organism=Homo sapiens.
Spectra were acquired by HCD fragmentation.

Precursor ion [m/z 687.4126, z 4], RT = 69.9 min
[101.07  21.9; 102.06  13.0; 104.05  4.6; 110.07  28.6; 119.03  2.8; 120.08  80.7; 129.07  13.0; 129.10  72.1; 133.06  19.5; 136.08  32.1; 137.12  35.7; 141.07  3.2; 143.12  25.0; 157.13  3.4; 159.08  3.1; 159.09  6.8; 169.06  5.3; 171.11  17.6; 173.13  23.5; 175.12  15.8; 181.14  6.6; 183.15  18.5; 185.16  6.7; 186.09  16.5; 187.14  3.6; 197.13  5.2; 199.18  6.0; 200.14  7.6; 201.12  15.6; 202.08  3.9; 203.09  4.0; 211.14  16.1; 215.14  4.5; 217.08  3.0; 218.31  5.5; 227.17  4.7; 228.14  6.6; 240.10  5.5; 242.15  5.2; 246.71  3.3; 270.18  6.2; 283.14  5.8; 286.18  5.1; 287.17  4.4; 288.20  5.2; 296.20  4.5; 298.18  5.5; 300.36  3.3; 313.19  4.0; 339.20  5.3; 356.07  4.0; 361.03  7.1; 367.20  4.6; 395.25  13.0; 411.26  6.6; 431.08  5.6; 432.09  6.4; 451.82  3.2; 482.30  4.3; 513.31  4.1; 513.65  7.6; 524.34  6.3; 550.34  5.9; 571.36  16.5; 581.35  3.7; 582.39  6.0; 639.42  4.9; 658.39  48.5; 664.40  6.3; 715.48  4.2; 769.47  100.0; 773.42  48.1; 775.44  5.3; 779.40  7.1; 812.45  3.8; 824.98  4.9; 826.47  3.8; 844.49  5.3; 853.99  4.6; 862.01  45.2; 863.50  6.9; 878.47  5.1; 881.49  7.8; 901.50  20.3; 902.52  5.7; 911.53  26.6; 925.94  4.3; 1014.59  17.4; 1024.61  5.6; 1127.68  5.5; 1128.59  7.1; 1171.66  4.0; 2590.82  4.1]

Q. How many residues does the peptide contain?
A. 28 amino acid residues.

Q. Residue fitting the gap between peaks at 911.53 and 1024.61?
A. The residue matching the gap of 113.08 is leucine or isoleucine (L/I), residue mass 113.08.

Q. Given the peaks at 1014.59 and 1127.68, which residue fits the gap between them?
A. The difference is 113.09, which corresponds to leucine or isoleucine (L/I), residue mass 113.08.

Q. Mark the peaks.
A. y14++ (769.47); y6+ (658.39); y7+ (773.42); y16++ (862.01); b11+ (911.53); immonium Q (101.07); y8+ (901.50); y9+ (1014.59); y5+ (571.36); y1+ (175.12); b2+ (200.14); y14+++ iso1 (513.65); internal PLSL (411.26); internal GGI (228.14); internal PLSLL (524.34); y12++ (664.40); internal VAV (270.18); b6+ (582.39); internal GQP (283.14); b12+ (1024.61); y10+ (1127.68); internal PLS (298.18); internal QPL (339.20); internal LGA (242.15); y5++ (286.18); y15-NH3++ (824.98); b7+ (639.42); y14+++ (513.31); internal SGG (202.08)

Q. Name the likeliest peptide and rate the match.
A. AKVAVLGASGGIGQPLSLLLKN(+0.98)SPLVSR - firm

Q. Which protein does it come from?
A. Malate dehydrogenase, mitochondrial (MDH2, P40926), residues 25 to 52.

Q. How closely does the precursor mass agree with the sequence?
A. m/z calculated: 687.4102. Resulting error: +3.5 ppm.

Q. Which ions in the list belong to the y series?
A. y1, y5, y6, y7, y8, y9, y10, y12, y14 and y16.